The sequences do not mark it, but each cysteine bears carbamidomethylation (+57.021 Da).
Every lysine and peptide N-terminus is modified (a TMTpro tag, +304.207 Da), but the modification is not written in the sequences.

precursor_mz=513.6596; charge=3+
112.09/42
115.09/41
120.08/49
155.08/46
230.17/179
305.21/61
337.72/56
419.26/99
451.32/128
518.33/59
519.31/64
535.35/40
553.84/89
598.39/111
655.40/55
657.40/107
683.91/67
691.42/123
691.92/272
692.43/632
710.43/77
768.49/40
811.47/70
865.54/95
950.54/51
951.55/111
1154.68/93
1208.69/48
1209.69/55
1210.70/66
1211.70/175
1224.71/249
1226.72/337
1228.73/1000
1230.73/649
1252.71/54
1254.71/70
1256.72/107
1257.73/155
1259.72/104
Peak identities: [(112.09, "imm R-NH3"), (120.08, "imm F"), (305.21, "intact tag"), (337.72, "b4^2"), (419.26, "b2"), (451.32, "y1"), (518.33, "b3"), (598.39, "y2"), (657.40, "b4-NH3"), (768.49, "y4"), (811.47, "b6-NH3"), (865.54, "y5")]
Candidate: GGVRPGLFK (90%)
Chemical formula: C59[13C]14H121N15[15N]4O16; Cleavages seen: 6 of 8; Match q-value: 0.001

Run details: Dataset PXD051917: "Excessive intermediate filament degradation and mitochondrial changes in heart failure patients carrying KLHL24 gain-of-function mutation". Species sampled: Homo sapiens. Proteins were cut into peptides with trypsin. The mass spectrometer used was Orbitrap Exploris 480, with HCD as the fragmentation method.